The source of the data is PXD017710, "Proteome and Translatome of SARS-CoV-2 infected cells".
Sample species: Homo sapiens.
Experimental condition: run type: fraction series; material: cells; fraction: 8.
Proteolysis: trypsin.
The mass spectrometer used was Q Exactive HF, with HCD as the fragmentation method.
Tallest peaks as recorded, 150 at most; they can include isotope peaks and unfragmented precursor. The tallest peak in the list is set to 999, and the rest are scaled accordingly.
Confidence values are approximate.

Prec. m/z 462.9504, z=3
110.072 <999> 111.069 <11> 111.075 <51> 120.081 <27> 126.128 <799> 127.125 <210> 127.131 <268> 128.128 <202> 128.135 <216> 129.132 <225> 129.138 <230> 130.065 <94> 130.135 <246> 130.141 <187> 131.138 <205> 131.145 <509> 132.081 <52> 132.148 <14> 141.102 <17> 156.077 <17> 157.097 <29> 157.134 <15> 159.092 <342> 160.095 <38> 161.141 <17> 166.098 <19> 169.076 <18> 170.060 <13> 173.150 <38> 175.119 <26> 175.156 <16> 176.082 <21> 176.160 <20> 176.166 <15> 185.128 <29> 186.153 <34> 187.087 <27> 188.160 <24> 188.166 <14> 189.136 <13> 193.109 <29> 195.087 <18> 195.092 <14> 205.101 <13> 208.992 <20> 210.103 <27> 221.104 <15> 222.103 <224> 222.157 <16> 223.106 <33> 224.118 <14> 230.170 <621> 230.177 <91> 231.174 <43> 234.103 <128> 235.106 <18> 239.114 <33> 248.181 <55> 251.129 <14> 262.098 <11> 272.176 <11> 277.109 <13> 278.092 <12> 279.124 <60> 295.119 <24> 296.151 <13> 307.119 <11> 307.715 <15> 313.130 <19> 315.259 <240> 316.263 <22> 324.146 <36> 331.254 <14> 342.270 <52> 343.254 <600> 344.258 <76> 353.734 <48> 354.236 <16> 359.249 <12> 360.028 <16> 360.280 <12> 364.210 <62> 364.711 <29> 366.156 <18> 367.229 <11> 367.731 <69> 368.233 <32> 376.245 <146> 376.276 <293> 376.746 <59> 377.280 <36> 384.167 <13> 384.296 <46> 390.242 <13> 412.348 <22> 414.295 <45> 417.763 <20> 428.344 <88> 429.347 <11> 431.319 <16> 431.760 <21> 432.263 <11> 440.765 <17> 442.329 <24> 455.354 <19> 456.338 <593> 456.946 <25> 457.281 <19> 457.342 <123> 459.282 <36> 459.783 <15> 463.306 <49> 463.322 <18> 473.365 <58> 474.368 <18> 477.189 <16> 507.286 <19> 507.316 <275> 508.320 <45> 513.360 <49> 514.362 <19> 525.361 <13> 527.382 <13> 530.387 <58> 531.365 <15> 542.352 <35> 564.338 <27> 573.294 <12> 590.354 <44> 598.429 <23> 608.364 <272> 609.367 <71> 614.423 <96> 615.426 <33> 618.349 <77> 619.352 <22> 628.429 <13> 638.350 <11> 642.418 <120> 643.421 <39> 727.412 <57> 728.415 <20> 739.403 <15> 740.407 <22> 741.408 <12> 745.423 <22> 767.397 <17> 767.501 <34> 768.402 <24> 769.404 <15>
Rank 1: (tmt)-ILWHTMK(tmt) 0.99
Mods: a TMT 6/10/11-plex tag on the N-terminus and a TMT 6/10/11-plex tag on K7
Formula: C60[13C]8H109N13[15N]2O13S
Precursor mass error: +2.5 ppm
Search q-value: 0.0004
Stretches of unproven order: none
Ion assignments: 376.28 = y1+, 507.32 = y2+, 608.36 = y3+, 745.42 = y4+, 343.25 = b1+, 456.34 = b2+, 642.42 = b3+, 390.24 = b4++, 440.77 = b5++, 359.25 = y1-NH3+, 590.35 = y3-H2O+, 727.41 = y4-H2O+, 364.21 = y4-H2O++, 431.76 = b5-H2O++, 315.26 = a1+, 428.34 = a2+, 614.42 = a3+, 456.95 = p-H2O+++, 221.10 = int HT-H2O, 239.11 = int HT, 296.15 = int WH-CO, 324.15 = int WH, 110.07 = Imm-H, 159.09 = Imm-W, 230.17 = cleaved tag, 126.13 = tag reporter, 127.13 = tag reporter, 127.13 = tag reporter, 128.13 = tag reporter, 128.14 = tag reporter, 129.13 = tag reporter, 129.14 = tag reporter, 130.14 = tag reporter, 130.14 = tag reporter, 131.14 = tag reporter, 131.15 = tag reporter, 111.08 = Imm-H isotope, 132.15 = tag reporter isotope, 160.10 = Imm-W isotope, 231.17 = cleaved tag isotope, 316.26 = a1+ isotope, 344.26 = b1+ isotope, 364.71 = y4-H2O++ isotope, 377.28 = y1+ isotope, 429.35 = a2+ isotope, 432.26 = b5-H2O++ isotope, 457.28 = p-H2O+++ isotope, 457.34 = b2+ isotope, 508.32 = y2+ isotope, 609.37 = y3+ isotope, 615.43 = a3+ isotope, 643.42 = b3+ isotope, 728.42 = y4-H2O+ isotope